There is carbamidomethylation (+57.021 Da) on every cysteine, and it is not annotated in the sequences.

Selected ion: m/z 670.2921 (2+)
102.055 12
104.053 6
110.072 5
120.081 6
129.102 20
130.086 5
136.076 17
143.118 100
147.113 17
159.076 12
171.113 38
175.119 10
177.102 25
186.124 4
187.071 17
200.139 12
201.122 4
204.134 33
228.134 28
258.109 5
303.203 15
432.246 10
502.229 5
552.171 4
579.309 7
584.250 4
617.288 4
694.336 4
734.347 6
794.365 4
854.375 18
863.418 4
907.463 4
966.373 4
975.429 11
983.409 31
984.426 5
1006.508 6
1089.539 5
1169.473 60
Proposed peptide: AVGEECDFEVGK 0.99
Mods: only the fixed ones
Chemical formula: C56H86N14O22S
Bonds covered: 10 of 11
Protein: Tyrosine-protein kinase BAZ1B (BAZ1B, Q9UIG0)
Residues: 115-126
Taxon: Homo sapiens
Annotation:
102.055 12 immonium E
104.053 6 unknown
110.072 5 unknown
120.081 6 immonium F
129.102 20 y1-H2O
130.086 5 y1-NH3
136.076 17 unknown
143.118 100 a2
147.113 17 y1
159.076 12 internal-GE-CO
171.113 38 b2
175.119 10 unknown
177.102 25 unknown
186.124 4 y2-H2O
187.071 17 internal-GE
200.139 12 a3
201.122 4 unknown
204.134 33 y2
228.134 28 b3
258.109 5 unknown
303.203 15 y3
432.246 10 y4
502.229 5 unknown
552.171 4 unknown
579.309 7 y5
584.250 4 unknown
617.288 4 unknown
694.336 4 y6
734.347 6 unknown
794.365 4 unknown
854.375 18 y7
863.418 4 unknown
907.463 4 unknown
966.373 4 y8-NH3
975.429 11 unknown
983.409 31 y8
984.426 5 unknown
1006.508 6 unknown
1089.539 5 unknown
1169.473 60 y10

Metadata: The analysed material came from Homo sapiens. Recorded for this sample: run type: fraction series; strain: Hep3B; material: cells; health: hepatocellular carcinoma; method: Q Exactive, data-dependent LC-MS/MS; fraction: fraction 16. Fragmentation: HCD.